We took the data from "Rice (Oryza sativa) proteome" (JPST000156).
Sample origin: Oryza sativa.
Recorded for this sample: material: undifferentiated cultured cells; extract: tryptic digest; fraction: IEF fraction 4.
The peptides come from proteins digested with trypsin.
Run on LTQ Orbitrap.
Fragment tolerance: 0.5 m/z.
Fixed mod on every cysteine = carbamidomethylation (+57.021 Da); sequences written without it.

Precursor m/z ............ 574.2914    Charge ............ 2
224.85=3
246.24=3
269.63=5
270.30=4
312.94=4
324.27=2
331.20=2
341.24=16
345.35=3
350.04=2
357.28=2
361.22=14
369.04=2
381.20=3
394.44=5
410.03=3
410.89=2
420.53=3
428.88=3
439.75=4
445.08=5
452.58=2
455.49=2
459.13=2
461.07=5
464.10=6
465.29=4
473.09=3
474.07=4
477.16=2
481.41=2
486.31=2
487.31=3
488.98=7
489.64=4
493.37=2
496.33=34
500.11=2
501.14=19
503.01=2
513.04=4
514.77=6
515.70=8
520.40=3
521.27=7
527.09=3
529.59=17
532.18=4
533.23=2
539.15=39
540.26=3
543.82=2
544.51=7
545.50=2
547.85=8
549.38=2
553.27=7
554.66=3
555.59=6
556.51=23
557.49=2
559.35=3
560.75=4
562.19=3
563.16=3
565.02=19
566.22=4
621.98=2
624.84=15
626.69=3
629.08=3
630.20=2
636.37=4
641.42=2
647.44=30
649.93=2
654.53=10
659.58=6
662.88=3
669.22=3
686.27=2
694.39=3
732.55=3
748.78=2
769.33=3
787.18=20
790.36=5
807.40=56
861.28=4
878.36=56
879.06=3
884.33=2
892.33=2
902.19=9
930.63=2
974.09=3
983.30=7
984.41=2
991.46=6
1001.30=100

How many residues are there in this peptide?
Its length is 11 residues.

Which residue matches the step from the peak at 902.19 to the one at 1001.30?
The separation is 99.11, consistent with valine (V) at residue mass 99.07.

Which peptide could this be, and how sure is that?
GVIACASQDVK (99%)

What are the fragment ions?
ion	m/z
y2	246.24
b4	341.24
y3	361.22
y9^2	496.33
b5	501.14
p-H2O^2	565.02
y6	647.44
b8-H2O	769.33
b8	787.18
y7	807.40
y8	878.36
b9-H2O	884.33
b9	902.19
y9	991.46
b10	1001.30